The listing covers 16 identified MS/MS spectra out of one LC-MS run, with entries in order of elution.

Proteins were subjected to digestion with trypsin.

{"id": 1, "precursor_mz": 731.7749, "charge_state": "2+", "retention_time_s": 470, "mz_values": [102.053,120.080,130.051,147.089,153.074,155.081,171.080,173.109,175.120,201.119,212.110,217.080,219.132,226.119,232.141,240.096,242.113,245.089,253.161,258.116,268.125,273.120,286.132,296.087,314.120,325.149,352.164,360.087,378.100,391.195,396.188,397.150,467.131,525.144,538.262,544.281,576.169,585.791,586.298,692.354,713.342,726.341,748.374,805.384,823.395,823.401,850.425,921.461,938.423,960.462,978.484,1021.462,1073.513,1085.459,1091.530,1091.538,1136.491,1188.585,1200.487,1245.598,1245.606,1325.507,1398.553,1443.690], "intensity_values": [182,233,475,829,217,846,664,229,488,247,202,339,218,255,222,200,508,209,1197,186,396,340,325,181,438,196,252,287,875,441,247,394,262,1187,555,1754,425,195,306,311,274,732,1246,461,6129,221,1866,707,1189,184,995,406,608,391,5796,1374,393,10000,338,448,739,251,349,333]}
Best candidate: M(ox)DDM(ox)DPSTFESR
Est. probability: 99%
Matched peaks: 120.080 (Imm-F), 175.120 (y1), 360.087 (b3-H2O), 378.100 (b3), 391.195 (y3), 538.262 (y4), 726.341 (y6), 805.384 (y7-H2O), 823.395 (y7), 938.423 (y8), 1021.462 (y9-CH4SO), 1085.459 (y9), 1136.491 (y10-CH4SO), 1200.487 (y10)

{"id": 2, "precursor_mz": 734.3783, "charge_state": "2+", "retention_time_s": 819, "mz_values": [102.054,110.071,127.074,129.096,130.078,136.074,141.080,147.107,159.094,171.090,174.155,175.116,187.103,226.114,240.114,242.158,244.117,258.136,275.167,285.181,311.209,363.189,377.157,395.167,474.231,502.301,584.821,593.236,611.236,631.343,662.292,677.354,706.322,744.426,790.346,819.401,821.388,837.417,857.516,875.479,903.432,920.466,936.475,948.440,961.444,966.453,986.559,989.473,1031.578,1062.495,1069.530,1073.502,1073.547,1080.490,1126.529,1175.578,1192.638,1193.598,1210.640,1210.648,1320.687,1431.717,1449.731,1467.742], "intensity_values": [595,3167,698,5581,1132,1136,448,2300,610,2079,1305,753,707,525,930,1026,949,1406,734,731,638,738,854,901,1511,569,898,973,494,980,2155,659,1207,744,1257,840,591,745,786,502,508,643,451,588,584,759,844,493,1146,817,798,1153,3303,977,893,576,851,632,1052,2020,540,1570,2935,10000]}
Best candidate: EQHSELIENLQK
Est. probability: 99%
Matched peaks: 102.054 (a1), 110.071 (Imm-H), 275.167 (y2), 377.157 (b3-H2O), 395.167 (b3), 502.301 (y4), 593.236 (b5-H2O), 611.236 (b5), 631.343 (y5), 706.322 (b6-H2O), 744.426 (y6), 819.401 (b7-H2O), 837.417 (b7), 857.516 (y7), 948.440 (b8-H2O), 966.453 (b8), 986.559 (y8), 1062.495 (b9-H2O), 1080.490 (b9), 1175.578 (b10-H2O), 1192.638 (y10-H2O), 1193.598 (b10), 1210.640 (y10), 1320.687 (y11-H2O), 1467.742 (parent)

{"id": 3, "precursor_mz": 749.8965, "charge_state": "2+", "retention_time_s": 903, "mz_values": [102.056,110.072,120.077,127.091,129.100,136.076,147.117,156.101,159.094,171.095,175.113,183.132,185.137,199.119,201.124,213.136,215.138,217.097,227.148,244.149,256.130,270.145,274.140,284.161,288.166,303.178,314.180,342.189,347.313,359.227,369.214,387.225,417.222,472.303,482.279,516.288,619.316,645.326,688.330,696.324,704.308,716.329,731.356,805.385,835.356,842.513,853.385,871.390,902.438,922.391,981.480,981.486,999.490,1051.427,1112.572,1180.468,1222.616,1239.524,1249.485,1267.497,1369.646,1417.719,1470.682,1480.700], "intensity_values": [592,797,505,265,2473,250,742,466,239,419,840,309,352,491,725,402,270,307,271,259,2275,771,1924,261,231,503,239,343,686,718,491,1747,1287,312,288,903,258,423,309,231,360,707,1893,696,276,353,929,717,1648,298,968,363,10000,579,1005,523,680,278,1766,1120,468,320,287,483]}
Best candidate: SSVILPPGETYAHK
Est. probability: 90%
Matched peaks: 102.056 (Imm-E), 110.072 (Imm-H), 136.076 (Imm-Y), 256.130 (b3-H2O), 274.140 (b3), 359.227 (a4), 369.214 (b4-H2O), 387.225 (b4), 619.316 (y5), 805.385 (y7), 902.438 (y8), 981.480 (y9-H2O), 999.490 (y9), 1112.572 (y10)

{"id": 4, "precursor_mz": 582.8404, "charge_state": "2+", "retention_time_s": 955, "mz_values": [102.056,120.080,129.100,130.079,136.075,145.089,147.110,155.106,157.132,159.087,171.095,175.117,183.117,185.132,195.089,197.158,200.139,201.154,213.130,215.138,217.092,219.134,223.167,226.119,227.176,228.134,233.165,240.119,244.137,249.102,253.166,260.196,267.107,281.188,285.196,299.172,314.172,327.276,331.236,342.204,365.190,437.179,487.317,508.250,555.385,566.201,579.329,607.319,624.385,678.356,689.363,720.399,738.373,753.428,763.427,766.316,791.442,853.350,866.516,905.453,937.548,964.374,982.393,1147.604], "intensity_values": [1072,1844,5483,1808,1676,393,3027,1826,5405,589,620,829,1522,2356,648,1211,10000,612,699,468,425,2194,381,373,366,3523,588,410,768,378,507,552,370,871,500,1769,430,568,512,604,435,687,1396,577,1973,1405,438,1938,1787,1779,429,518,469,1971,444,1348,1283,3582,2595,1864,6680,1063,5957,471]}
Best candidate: NIALEHGVALK
Est. probability: 99%
Matched peaks: 102.056 (Imm-E), 200.139 (a2), 228.134 (b2), 260.196 (y2), 299.172 (b3), 314.172 (int ALE), 331.236 (y3), 487.317 (y5), 624.385 (y6), 678.356 (b6), 753.428 (y7), 866.516 (y8), 937.548 (y9)

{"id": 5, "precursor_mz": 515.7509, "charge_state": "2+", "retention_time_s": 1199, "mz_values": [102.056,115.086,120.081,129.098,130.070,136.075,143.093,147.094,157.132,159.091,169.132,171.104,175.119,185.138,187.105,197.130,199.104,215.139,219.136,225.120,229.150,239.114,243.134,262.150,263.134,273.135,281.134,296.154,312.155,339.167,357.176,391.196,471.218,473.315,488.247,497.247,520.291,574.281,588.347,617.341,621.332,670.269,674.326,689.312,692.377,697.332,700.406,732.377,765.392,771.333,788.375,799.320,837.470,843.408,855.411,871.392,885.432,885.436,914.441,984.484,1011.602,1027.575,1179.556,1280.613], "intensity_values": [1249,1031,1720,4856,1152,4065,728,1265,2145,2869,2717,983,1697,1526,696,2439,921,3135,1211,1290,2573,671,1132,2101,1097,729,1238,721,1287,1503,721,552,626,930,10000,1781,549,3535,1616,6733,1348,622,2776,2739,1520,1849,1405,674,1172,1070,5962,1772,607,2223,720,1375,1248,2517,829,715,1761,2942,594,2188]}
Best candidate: ELNWPESR
Est. probability: 99%
Matched peaks: 102.056 (a1), 159.091 (Imm-W), 175.119 (y1), 215.139 (a2), 225.120 (b2-H2O), 243.134 (b2), 262.150 (y2), 339.167 (b3-H2O), 357.176 (b3), 391.196 (y3), 471.218 (y4-NH3), 488.247 (y4), 674.326 (y5), 771.333 (y6-NH3), 788.375 (y6)

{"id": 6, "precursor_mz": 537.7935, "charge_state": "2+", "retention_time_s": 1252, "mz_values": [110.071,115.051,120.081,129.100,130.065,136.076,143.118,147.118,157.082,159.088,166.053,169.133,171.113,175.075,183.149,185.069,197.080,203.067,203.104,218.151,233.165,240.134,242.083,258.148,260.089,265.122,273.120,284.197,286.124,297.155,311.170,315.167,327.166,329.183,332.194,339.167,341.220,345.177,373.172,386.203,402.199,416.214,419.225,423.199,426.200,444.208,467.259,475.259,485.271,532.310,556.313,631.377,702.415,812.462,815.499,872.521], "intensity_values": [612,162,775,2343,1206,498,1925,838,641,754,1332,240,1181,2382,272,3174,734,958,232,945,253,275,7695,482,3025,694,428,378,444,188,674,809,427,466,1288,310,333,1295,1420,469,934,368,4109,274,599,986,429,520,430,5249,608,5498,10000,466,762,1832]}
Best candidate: DSGLAVISNAK
Est. probability: 99%
Matched peaks: 143.118 (int GL-CO), 171.113 (int GL), 203.067 (b2), 218.151 (y2), 258.148 (y5-NH3 2+), 260.089 (b3), 273.120 (int SNA), 284.197 (int LAV), 315.167 (y3-NH3), 329.183 (int SGLA), 332.194 (y3), 341.220 (int GLAV), 345.177 (a4), 373.172 (b4), 386.203 (int ISNA), 402.199 (y4-NH3), 416.214 (a5), 419.225 (y4), 426.200 (b5-H2O), 444.208 (b5), 532.310 (y5), 631.377 (y6), 702.415 (y7), 815.499 (y8), 872.521 (y9)

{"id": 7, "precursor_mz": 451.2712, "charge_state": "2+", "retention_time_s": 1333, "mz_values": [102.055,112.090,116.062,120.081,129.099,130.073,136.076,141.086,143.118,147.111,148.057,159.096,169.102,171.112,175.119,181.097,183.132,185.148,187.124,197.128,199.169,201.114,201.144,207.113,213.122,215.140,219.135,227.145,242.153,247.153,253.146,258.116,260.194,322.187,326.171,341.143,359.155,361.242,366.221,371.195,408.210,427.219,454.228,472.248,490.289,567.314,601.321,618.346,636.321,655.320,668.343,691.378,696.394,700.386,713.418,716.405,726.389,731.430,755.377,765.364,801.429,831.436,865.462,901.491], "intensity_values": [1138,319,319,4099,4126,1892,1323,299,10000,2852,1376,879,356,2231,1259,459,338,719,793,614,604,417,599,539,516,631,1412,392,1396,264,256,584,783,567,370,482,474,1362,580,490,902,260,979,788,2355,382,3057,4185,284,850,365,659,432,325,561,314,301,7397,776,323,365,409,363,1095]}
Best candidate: GLLQETIK
Est. probability: 99%
Matched peaks: 102.055 (Imm-E), 143.118 (a2), 147.111 (y1), 171.112 (b2), 197.128 (int TI-H2O), 215.140 (int TI), 260.194 (y2), 341.143 (int QET-H2O), 359.155 (int QET), 361.242 (y3), 366.221 (y6 2+), 490.289 (y4), 601.321 (y5-NH3), 618.346 (y5), 713.418 (y6-H2O), 731.430 (y6)

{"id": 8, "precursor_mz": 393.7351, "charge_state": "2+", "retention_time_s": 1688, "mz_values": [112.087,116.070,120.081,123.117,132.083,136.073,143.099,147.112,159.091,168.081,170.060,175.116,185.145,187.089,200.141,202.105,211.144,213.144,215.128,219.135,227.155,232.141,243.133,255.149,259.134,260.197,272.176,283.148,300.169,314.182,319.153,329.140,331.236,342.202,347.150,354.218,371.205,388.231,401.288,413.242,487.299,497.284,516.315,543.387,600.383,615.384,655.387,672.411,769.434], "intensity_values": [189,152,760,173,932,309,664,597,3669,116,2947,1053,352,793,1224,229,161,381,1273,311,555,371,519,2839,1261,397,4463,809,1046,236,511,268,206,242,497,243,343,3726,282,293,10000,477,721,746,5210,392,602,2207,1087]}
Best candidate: WLVGVGR
Est. probability: 99%
Matched peaks: 112.087 (Imm-R-NH3), 159.091 (Imm-W), 232.141 (y2), 272.176 (a2), 300.169 (b2), 314.182 (y3-NH3), 371.205 (y4-NH3), 388.231 (y4), 487.299 (y5), 600.383 (y6)

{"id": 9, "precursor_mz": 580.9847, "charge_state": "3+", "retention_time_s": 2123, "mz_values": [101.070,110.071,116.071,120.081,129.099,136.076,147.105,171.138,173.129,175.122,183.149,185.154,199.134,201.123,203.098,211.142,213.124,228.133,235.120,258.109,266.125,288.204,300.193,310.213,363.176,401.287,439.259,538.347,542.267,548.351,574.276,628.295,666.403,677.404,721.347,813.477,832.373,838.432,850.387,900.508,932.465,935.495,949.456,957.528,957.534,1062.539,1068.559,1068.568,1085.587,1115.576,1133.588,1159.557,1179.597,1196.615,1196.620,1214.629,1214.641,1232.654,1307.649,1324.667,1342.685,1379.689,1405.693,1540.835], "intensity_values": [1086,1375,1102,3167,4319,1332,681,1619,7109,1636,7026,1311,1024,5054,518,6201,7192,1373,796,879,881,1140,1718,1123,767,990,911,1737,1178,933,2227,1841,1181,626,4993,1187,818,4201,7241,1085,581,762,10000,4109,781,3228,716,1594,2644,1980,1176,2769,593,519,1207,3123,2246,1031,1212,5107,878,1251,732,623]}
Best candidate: SLVVQEQGSFQHILR
Est. probability: 99%
Matched peaks: 101.070 (Imm-Q), 110.071 (Imm-H), 120.081 (Imm-F), 173.129 (a2), 175.122 (y1), 201.123 (b2), 288.204 (y2), 300.193 (b3), 401.287 (y3), 538.347 (y4), 666.403 (y5), 813.477 (y6), 900.508 (y7), 957.528 (y8), 1068.559 (y9-NH3), 1085.587 (y9), 1196.615 (y10-H2O), 1214.629 (y10), 1324.667 (y11-H2O), 1342.685 (y11), 1540.835 (y13)

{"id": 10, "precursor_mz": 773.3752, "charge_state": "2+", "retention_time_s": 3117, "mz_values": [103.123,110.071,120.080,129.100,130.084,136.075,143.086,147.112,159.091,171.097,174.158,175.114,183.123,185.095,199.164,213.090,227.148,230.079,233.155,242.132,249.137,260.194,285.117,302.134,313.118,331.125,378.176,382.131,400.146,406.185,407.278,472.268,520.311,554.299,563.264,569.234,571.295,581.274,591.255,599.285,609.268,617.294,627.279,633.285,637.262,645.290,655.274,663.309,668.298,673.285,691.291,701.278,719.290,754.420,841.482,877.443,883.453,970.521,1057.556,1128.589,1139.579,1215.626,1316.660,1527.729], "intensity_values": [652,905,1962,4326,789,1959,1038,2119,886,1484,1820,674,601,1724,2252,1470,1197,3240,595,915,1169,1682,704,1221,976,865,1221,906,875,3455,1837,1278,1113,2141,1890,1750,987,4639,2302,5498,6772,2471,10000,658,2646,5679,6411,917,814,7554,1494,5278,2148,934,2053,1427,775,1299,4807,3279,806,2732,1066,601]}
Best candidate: DNTSASESSFIFLK
Est. probability: 99%
Matched peaks: 120.080 (Imm-F), 130.084 (y1-NH3), 147.112 (y1), 230.079 (b2), 260.194 (y2), 313.118 (b3-H2O), 331.125 (b3), 400.146 (b4-H2O), 841.482 (y7), 970.521 (y8), 1057.556 (y9), 1128.589 (y10), 1215.626 (y11), 1316.660 (y12)

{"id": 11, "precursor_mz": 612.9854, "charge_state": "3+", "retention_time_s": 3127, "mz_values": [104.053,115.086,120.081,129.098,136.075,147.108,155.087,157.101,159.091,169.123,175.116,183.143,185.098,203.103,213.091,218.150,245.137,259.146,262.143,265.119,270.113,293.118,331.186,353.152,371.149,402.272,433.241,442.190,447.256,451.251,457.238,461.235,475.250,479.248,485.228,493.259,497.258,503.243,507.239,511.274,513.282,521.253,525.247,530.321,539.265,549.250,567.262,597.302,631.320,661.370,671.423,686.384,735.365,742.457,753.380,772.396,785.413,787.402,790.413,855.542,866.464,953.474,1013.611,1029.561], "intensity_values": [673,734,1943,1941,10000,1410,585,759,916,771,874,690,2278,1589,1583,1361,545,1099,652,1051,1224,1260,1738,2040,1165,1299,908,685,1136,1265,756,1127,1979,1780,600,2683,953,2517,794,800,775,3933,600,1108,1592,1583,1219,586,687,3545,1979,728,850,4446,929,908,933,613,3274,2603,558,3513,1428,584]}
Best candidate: VGPLTESSIYEMQALAK
Est. probability: 90%
Matched peaks: 104.053 (Imm-M), 136.075 (Imm-Y), 218.150 (y2), 331.186 (y6 2+), 402.272 (y4), 530.321 (y5), 661.370 (y6), 753.380 (b8-H2O), 772.396 (y7-H2O), 790.413 (y7), 866.464 (b9-H2O), 953.474 (y8)

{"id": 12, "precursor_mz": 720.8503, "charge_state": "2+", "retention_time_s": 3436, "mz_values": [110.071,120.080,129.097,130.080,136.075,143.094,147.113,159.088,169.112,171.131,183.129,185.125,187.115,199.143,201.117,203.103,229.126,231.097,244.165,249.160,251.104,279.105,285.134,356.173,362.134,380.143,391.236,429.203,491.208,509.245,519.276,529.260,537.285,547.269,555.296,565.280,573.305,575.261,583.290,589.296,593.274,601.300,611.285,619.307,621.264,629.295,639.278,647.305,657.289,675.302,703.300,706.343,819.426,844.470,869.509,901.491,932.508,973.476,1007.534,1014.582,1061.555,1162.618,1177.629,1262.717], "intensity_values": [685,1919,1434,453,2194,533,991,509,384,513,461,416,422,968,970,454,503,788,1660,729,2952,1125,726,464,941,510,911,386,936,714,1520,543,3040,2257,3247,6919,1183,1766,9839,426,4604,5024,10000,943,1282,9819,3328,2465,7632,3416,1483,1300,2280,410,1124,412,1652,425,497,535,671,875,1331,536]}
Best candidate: DYTEILDAEFPK
Est. probability: 99%
Matched peaks: 120.080 (Imm-F), 136.075 (Imm-Y), 147.113 (y1), 244.165 (y2), 251.104 (a2), 362.134 (b3-H2O), 380.143 (b3), 391.236 (y3), 573.305 (y5-H2O), 706.343 (y6), 819.426 (y7), 932.508 (y8), 1061.555 (y9)

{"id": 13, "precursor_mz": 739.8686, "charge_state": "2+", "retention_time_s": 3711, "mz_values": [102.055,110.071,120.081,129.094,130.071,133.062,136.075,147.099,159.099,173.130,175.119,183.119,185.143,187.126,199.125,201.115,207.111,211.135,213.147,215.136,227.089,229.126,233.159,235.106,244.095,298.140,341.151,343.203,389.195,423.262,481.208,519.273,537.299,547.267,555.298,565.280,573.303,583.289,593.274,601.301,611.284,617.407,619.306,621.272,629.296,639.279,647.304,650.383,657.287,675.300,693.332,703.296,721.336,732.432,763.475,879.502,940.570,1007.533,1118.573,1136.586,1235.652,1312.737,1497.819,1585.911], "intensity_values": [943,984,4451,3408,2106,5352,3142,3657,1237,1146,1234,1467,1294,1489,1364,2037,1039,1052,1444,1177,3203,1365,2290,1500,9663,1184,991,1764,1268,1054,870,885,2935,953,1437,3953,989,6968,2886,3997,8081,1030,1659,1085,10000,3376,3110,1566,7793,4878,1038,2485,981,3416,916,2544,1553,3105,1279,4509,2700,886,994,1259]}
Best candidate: DQVEDELLNYIK
Est. probability: 90%
Matched peaks: 102.055 (Imm-E), 136.075 (Imm-Y), 244.095 (b2), 423.262 (y3), 537.299 (y4), 650.383 (y5), 763.475 (y6), 1007.533 (y8), 1118.573 (y9-H2O), 1136.586 (y9), 1235.652 (y10)

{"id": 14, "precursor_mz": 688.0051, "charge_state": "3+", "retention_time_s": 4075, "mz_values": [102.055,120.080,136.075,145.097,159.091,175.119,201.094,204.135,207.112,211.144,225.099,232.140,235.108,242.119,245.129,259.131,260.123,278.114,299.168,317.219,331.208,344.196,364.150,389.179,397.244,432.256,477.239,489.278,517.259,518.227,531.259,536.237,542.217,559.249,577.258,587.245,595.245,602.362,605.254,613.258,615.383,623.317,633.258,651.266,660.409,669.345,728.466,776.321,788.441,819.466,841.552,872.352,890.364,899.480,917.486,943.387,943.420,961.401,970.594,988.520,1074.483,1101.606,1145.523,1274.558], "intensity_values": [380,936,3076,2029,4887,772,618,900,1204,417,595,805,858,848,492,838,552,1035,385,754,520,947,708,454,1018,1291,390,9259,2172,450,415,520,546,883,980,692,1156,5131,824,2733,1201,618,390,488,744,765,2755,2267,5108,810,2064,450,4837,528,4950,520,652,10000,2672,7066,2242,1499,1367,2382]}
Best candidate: SHDTTAYNALAEWLGTVGR
Est. probability: 99%
Matched peaks: 102.055 (Imm-E), 136.075 (Imm-Y), 159.091 (Imm-W), 175.119 (y1), 207.112 (int AY-CO), 225.099 (b2), 232.140 (y2), 235.108 (int AY), 278.114 (int YN), 331.208 (y3), 432.256 (y4), 489.278 (y5), 542.217 (b5), 595.245 (b6-H2O), 602.362 (y6), 613.258 (b6), 776.321 (b7), 788.441 (y7), 872.352 (b8-H2O), 890.364 (b8), 899.480 (y8-H2O), 917.486 (y8), 943.387 (b9-H2O), 961.401 (b9), 988.520 (y9), 1074.483 (b10), 1101.606 (y10), 1145.523 (b11), 1274.558 (b12)
Likely co-fragmented peptide: TASFEIIQGLLGK [z=2] - 204.135 (y2), 260.123 (b3), 317.219 (y3), 536.237 (b5), 615.383 (y6), 728.466 (y7), 841.552 (y8), 970.594 (y9)

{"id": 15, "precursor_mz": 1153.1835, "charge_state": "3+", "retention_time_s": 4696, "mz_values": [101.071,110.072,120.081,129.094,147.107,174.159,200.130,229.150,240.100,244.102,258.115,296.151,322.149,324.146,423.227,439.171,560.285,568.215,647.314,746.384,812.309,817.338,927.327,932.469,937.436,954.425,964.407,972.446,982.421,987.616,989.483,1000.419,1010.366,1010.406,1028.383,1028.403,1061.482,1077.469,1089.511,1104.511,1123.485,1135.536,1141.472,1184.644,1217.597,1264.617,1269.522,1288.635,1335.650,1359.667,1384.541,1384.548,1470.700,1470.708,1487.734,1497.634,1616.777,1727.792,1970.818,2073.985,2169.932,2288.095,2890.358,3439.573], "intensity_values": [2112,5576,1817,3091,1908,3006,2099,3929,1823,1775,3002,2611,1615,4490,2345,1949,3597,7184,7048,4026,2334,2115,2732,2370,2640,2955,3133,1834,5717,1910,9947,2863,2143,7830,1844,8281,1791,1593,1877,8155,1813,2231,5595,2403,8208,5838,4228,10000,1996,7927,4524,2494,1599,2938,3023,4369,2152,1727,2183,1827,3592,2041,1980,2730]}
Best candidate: HWDEPM(ox)DTLQDLSEQEQAALDGWVSHFEK
Est. probability: 99%
Matched peaks: 101.071 (Imm-Q), 110.072 (Imm-H), 120.081 (Imm-F), 296.151 (a2), 324.146 (b2), 423.227 (y3), 439.171 (b3), 560.285 (y4), 568.215 (b4), 647.314 (y5), 746.384 (y6), 812.309 (b6), 927.327 (b7), 932.469 (y7), 937.436 (y16 2+), 972.446 (y8-NH3), 989.483 (y8), 1010.366 (b8-H2O), 1028.383 (b8), 1077.469 (b9-CH4SO), 1104.511 (y9), 1141.472 (b9), 1217.597 (y10), 1269.522 (b10), 1288.635 (y11), 1359.667 (y12), 1384.548 (b11), 1470.700 (y13-NH3), 1487.734 (y13), 1497.634 (b12), 1616.777 (y14), 1727.792 (y15-NH3), 1970.818 (b16), 2073.985 (y18), 2169.932 (b18), 2890.358 (y25)

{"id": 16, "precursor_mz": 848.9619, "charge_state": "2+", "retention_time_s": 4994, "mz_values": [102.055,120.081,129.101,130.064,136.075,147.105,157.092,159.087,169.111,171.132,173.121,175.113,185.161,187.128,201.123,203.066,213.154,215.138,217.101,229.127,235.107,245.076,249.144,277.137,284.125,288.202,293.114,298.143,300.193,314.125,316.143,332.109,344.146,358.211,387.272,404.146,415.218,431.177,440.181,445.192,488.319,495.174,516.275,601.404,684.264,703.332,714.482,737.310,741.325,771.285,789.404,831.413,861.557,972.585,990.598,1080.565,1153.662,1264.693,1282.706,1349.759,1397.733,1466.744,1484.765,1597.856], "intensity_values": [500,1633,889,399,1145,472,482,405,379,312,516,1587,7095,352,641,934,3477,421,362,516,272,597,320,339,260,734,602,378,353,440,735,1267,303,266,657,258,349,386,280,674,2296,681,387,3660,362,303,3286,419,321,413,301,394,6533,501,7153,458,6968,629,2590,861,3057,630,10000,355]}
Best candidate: VLSDEYEFIITVLR
Est. probability: 99%
Matched peaks: 102.055 (Imm-E), 120.081 (Imm-F), 136.075 (Imm-Y), 201.123 (int LS), 203.066 (int SD), 215.138 (int IT), 245.076 (int DE), 288.202 (y2), 293.114 (int EY), 300.193 (b3), 332.109 (int SDE), 387.272 (y3), 415.218 (b4), 440.181 (int YEF), 445.192 (int LSDE), 488.319 (y4), 495.174 (int SDEY), 601.404 (y5), 714.482 (y6), 861.557 (y7), 972.585 (y8-H2O), 990.598 (y8), 1153.662 (y9), 1264.693 (y10-H2O), 1282.706 (y10), 1397.733 (y11), 1466.744 (y12-H2O), 1484.765 (y12), 1597.856 (y13)